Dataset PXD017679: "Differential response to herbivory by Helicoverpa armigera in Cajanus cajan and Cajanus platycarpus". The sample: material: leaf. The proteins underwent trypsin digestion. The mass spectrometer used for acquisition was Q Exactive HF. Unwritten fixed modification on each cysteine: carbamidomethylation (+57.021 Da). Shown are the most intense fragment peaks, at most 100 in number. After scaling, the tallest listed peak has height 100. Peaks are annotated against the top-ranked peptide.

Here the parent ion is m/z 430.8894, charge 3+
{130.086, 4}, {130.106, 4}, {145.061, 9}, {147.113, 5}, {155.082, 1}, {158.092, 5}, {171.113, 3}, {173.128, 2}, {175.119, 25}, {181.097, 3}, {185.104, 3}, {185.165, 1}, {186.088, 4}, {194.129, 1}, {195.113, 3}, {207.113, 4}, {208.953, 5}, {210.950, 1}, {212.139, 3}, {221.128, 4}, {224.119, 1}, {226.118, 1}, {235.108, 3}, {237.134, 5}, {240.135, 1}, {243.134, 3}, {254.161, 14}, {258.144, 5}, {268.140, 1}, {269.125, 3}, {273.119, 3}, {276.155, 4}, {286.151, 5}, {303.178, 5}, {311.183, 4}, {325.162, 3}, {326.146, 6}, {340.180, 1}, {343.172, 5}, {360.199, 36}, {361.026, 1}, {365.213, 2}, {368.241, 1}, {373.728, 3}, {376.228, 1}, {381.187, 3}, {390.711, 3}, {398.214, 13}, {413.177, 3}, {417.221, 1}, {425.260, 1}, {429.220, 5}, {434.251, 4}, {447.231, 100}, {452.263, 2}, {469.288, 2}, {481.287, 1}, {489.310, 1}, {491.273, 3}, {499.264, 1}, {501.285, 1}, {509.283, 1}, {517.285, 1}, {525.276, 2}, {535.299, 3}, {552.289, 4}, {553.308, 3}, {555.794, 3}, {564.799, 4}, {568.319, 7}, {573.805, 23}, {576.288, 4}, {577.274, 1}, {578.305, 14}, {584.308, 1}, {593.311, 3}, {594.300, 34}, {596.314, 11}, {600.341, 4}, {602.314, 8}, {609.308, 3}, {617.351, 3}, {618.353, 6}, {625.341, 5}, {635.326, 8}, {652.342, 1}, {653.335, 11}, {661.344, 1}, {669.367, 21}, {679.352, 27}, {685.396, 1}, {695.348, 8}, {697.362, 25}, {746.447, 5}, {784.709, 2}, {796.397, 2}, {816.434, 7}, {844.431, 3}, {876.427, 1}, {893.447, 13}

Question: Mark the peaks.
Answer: {"447.231": "y4", "360.199": "y3", "594.300": "y5", "679.352": "b7-18", "175.119": "y1", "697.362": "b7", "573.805": "y10^2", "669.367": "a7", "254.161": "internal-PR", "578.305": "b6-18", "893.447": "y8", "398.214": "b4", "596.314": "b6", "145.061": "b2", "695.348": "y6", "602.314": "y11^2", "816.434": "a8", "568.319": "a6", "429.220": "y4-18", "158.092": "y1-17", "343.172": "y3-17", "286.151": "y2-17", "303.178": "y2", "207.113": "internal-FS-28", "186.088": "internal-GQ", "576.288": "y5-18", "311.183": "internal-GPR", "564.799": "y10-18^2", "593.311": "y11-18^2", "273.119": "internal-SGQ", "553.308": "internal-PRPTT", "844.431": "b8", "235.108": "internal-FS", "381.187": "b4-17", "452.263": "internal-PRPT", "525.276": "y9^2", "796.397": "y7", "340.180": "b7-18^2", "577.274": "y5-17", "876.427": "y8-17", "224.119": "y4^2", "155.082": "internal-GP"}

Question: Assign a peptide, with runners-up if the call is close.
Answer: SGPRPTTFSGQR
Estimated probability: 0.99

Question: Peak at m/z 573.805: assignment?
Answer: m/z 573.805, ion y10^2, the last 10 residues (PRPTTFSGQR), charge 2+.

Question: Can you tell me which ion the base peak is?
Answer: What appears at m/z 447.231 is y4, namely the last 4 residues (SGQR), charge 1+.

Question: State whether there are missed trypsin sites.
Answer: None.

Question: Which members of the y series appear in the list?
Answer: y1, y2, y3, y4, y5, y6, y7, y8, y9, y10 and y11.